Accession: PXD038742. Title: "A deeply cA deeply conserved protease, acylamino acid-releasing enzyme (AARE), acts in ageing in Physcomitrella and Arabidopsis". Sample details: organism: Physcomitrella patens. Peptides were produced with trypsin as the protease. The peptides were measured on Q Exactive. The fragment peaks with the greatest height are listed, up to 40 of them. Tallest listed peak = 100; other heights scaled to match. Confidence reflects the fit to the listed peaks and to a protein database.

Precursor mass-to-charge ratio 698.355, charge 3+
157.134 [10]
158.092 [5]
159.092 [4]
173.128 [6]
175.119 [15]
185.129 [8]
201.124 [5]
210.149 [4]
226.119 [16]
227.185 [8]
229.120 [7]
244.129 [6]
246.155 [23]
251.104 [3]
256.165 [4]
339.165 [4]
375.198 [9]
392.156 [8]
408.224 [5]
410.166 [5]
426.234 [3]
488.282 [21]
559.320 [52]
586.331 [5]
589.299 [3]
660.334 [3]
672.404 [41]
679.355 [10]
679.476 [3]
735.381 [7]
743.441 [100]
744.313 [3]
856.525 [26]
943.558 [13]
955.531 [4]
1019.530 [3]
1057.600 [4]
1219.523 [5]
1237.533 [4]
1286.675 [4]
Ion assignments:
| m/z | ion |
|---|---|
| 175.119 | y1 +R |
| 246.155 | y2 +A |
| 375.198 | y3 +E |
| 488.282 | y4 +I |
| 559.320 | y5 +A |
| 672.404 | y6 +I |
| 743.441 | y7 +A |
| 856.525 | y8 +I |
| 943.558 | y9 +S |
| 1057.600 | y10 +N |
| 586.331 | y11 2+ +N |
| 1286.675 | y12 +D |
| 244.129 | b3 +GSV |
| 1237.533 | b12 |
| 158.092 | y1-NH3 |
| 226.119 | b3-H2O |
| 589.299 | b6-H2O |
| 660.334 | b7-H2O |
| 1219.523 | b12-H2O |
| 157.134 | internal-LA-CO |
| 173.128 | internal-SL-CO |
| 185.129 | internal-LA |
| 201.124 | internal-SL |
| 251.104 | internal-YS |
| 256.165 | internal-AIA |
First choice: GSVYSLAEDNNSIAIAIEAR
Estimated confidence: confident
Modifications: none
Calculated monoisotopic mass: 2092.0437 Da
Intensity explained: 84%
Bond coverage: 13 of 19
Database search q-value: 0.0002
Protein match: Helicase ATP-binding domain-containing protein (LOC112282469, A0A2K1KLE9)
Residues: 429-448
Measured neutral mass: 2092.043 Da
Residues whose order the peaks leave open: G1-V3, Y4-E8